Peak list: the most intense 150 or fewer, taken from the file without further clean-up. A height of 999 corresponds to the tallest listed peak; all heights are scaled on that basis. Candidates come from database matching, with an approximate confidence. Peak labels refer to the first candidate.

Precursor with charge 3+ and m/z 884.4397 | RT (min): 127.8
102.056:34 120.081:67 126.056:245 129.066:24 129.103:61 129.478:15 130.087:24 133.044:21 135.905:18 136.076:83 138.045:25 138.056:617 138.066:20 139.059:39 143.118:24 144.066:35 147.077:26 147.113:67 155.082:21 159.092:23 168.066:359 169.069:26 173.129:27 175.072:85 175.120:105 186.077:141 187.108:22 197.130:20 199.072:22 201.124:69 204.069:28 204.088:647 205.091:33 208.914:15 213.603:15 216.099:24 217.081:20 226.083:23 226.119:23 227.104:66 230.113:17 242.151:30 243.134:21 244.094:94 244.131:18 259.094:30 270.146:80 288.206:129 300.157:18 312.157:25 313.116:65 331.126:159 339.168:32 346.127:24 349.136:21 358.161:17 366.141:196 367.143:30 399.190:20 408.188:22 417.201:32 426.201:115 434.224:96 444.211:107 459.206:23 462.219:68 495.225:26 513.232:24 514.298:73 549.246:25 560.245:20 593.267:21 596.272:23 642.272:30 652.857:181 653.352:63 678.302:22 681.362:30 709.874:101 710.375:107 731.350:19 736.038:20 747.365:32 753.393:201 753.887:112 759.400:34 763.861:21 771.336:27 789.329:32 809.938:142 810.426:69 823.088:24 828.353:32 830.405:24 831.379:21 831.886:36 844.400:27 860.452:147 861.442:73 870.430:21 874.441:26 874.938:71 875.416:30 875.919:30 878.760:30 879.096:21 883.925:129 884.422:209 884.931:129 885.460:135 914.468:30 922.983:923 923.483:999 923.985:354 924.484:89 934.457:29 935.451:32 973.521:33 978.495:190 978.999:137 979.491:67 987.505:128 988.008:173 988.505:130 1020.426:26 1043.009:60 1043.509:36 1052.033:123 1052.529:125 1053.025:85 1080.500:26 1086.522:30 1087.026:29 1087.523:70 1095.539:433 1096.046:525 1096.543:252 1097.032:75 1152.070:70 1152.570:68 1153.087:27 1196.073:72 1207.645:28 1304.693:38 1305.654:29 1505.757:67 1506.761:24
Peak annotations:
175.120	y(1)
288.206	y(2)
514.298	y(4)
759.400	y(7)
860.452	y(8)
973.521	y(9)
1207.645	y(11)
1304.693	y(12)
652.857	y(12)++
681.362	y(13)++
709.874	y(14)++
1505.757	y(15)
753.393	y(15)++
809.938	y(16)++
874.441	y(17)++
922.983	y(18)++
987.505	y(19)++
1052.033	y(20)++
1095.539	y(21)++
1152.070	y(22)++
175.072	b(2)
349.136	b(4)
462.219	b(5)
549.246	b(6)
678.302	b(7)
914.468	y(18)-NH3++
978.495	y(19)-H2O++
1043.009	y(20)-H2O++
1086.522	y(21)-H2O++
244.094	b(3)-H2O
331.126	b(4)-H2O
444.211	b(5)-H2O
789.329	b(8)-H2O
147.077	a(2)
434.224	a(5)
878.760	precursor-NH3+++
155.082	internal GP
173.129	internal SL-CO
199.072	internal SE-H2O
201.124	internal SL
217.081	internal SE
227.104	internal EP
243.134	internal EL
259.094	internal EE
346.127	internal SEE
417.201	internal SLSE
459.206	internal LSEE
102.056	E immonium
710.375	y(14)++ M+1
879.096	precursor-NH3+++ M+1
923.483	y(18)++ M+1
923.985	y(18)++ M+2
924.484	y(18)++ M+3
978.999	y(19)-H2O++ M+1
988.008	y(19)++ M+1
988.505	y(19)++ M+2
1043.509	y(20)-H2O++ M+1
1052.529	y(20)++ M+1
1053.025	y(20)++ M+2
1087.026	y(21)-H2O++ M+1
1087.523	y(21)-H2O++ M+2
1096.046	y(21)++ M+1
1096.543	y(21)++ M+2
1152.570	y(22)++ M+1
1506.761	y(15) M+1
Putative peptide: SSSSLSEEPELSGGPPHITSSAPELR, firm, 99%
Molecular formula: C111H179N31O44
Monoisotopic mass: 2650.2722 Da
Mass error: +9.4 ppm
Protein: Extended synaptotagmin-1 (ESYT1, Q9BSJ8)

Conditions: The specimen is from Homo sapiens. Sample details: material: colorectal tissue, microdissected cells (FFPE); clinical group: adenoma. Fragmentation: HCD.